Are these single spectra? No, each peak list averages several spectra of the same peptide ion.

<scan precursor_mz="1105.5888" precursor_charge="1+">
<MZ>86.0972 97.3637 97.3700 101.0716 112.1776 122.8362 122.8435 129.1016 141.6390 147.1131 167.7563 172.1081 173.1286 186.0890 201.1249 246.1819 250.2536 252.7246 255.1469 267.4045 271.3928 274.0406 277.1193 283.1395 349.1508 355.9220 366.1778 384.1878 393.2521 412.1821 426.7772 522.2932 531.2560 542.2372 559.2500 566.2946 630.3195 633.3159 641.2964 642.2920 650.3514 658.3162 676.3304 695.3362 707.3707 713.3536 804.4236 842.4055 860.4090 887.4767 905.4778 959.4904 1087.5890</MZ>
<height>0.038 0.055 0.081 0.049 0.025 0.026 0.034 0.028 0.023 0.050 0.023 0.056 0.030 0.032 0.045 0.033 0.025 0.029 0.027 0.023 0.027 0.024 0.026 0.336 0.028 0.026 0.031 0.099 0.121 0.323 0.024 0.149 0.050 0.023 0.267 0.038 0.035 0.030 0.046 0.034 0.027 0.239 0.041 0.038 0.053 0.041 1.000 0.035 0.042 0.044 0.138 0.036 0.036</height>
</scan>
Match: SLTPGQEFVK (prob. 0.99)
PTMs: none
Bonds covered: 8 of 9
Stretches of unproven order: S1-L2
Ion assignments: 147.1131 -> y1, 246.1819 -> y2, 393.2521 -> y3, 522.2932 -> y4, 650.3514 -> y5, 707.3707 -> y6, 804.4236 -> y7, 905.4778 -> y8, 201.1249 -> b2, 713.3536 -> b7, 860.4090 -> b8, 959.4904 -> b9, 129.1016 -> y1-H2O, 633.3159 -> y5-NH3, 887.4767 -> y8-H2O, 566.2946 -> b6-H2O, 695.3362 -> b7-H2O, 842.4055 -> b8-H2O, 173.1286 -> a2, 1087.5890 -> parent-H2O, 186.0890 -> internal GQ, 277.1193 -> internal EF, 283.1395 -> internal PGQ, 384.1878 -> internal TPGQ, 412.1821 -> internal PGQE, 559.2500 -> internal PGQEF, 658.3162 -> internal PGQEFV, 86.0972 -> Imm-L/I, 101.0716 -> Imm-Q

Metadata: Source species: Escherichia coli. The peptide ions were fragmented by HCD.